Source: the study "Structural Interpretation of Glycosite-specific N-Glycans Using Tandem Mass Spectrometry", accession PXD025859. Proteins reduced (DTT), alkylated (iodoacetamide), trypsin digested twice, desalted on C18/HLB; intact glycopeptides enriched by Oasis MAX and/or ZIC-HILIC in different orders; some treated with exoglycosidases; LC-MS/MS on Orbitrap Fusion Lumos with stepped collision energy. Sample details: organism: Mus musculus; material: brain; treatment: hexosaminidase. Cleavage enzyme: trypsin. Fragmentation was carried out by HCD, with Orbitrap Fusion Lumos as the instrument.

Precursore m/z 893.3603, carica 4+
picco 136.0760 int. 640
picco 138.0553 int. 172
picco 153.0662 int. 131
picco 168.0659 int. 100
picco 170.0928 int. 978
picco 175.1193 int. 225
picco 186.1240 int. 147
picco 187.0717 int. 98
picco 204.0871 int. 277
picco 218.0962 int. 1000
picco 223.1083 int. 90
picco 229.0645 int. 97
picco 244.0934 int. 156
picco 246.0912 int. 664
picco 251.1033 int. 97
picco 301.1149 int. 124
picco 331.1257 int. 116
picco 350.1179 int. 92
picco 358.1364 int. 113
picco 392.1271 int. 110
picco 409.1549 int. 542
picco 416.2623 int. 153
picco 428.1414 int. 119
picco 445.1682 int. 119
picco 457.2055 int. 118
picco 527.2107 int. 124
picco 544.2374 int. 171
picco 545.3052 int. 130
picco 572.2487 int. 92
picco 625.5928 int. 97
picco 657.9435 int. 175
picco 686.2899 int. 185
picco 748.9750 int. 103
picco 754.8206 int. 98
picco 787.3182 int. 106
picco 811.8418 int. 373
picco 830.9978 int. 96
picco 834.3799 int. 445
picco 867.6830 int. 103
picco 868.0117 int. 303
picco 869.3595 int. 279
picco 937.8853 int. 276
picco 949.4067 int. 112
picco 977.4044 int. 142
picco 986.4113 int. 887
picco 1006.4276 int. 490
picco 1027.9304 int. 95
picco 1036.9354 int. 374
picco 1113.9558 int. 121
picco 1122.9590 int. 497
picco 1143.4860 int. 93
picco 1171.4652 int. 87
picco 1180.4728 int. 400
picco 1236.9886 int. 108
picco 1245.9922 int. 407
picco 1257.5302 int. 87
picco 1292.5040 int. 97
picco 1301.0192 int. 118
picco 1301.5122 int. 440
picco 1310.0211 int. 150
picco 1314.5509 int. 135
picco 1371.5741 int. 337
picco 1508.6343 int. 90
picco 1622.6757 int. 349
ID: NMYSGGENVQMN(deam)GDTPHDGGHGGGGHGDC(cam)EELQR (99%)
Modifications: deamidation on N12 and carbamidomethylation on C29; Calculated mass: 3569.4015 Da; Intensity explained: 80%; Precursor neutral mass: 3569.412 Da; Stretches of unproven order: N1-M2, S4-V9, G13-D14, C29-E30, L32-Q33
Labelled peaks:
picco 136.0760 int. 640 <Imm-Y>
picco 138.0553 int. 172 <none>
picco 153.0662 int. 131 <none>
picco 168.0659 int. 100 <none>
picco 170.0928 int. 978 <none>
picco 175.1193 int. 225 <y1+>
picco 186.1240 int. 147 <none>
picco 187.0717 int. 98 <GE internal>
picco 204.0871 int. 277 <none>
picco 218.0962 int. 1000 <a2+>
picco 223.1083 int. 90 <YS-CO internal>
picco 229.0645 int. 97 <b2-NH3+>
picco 244.0934 int. 156 <EN internal>
picco 246.0912 int. 664 <b2+>
picco 251.1033 int. 97 <YS internal>
picco 301.1149 int. 124 <GEN internal>
picco 331.1257 int. 116 <SGGE internal>
picco 350.1179 int. 92 <none>
picco 358.1364 int. 113 <GGEN internal>
picco 392.1271 int. 110 <b3-NH3+>
picco 409.1549 int. 542 <b3+>
picco 416.2623 int. 153 <y3+>
picco 428.1414 int. 119 <none>
picco 445.1682 int. 119 <none>
picco 457.2055 int. 118 <none>
picco 527.2107 int. 124 <none>
picco 544.2374 int. 171 <none>
picco 545.3052 int. 130 <y4+>
picco 572.2487 int. 92 <y9++>
picco 625.5928 int. 97 <y18+++>
picco 657.9435 int. 175 <y19+++>
picco 686.2899 int. 185 <y13++>
picco 748.9750 int. 103 <y22+++>
picco 754.8206 int. 98 <y14++>
picco 787.3182 int. 106 <y23+++>
picco 811.8418 int. 373 <y16++>
picco 830.9978 int. 96 <y24+++>
picco 834.3799 int. 445 <y6+>
picco 867.6830 int. 103 <none>
picco 868.0117 int. 303 <none>
picco 869.3595 int. 279 <y17++>
picco 937.8853 int. 276 <y18++>
picco 949.4067 int. 112 <y7+>
picco 977.4044 int. 142 <y19-H2O++>
picco 986.4113 int. 887 <y19++>
picco 1006.4276 int. 490 <y8+>
picco 1027.9304 int. 95 <y20-H2O++>
picco 1036.9354 int. 374 <y20++>
picco 1113.9558 int. 121 <y22-H2O++>
picco 1122.9590 int. 497 <y22++>
picco 1143.4860 int. 93 <y9+>
picco 1171.4652 int. 87 <y23-H2O++>
picco 1180.4728 int. 400 <y23++>
picco 1236.9886 int. 108 <y24-H2O++>
picco 1245.9922 int. 407 <y24++>
picco 1257.5302 int. 87 <y11+>
picco 1292.5040 int. 97 <none>
picco 1301.0192 int. 118 <y25-H2O++>
picco 1301.5122 int. 440 <y25-NH3++>
picco 1310.0211 int. 150 <y25++>
picco 1314.5509 int. 135 <y12+>
picco 1371.5741 int. 337 <y13+>
picco 1508.6343 int. 90 <y14+>
picco 1622.6757 int. 349 <y16+>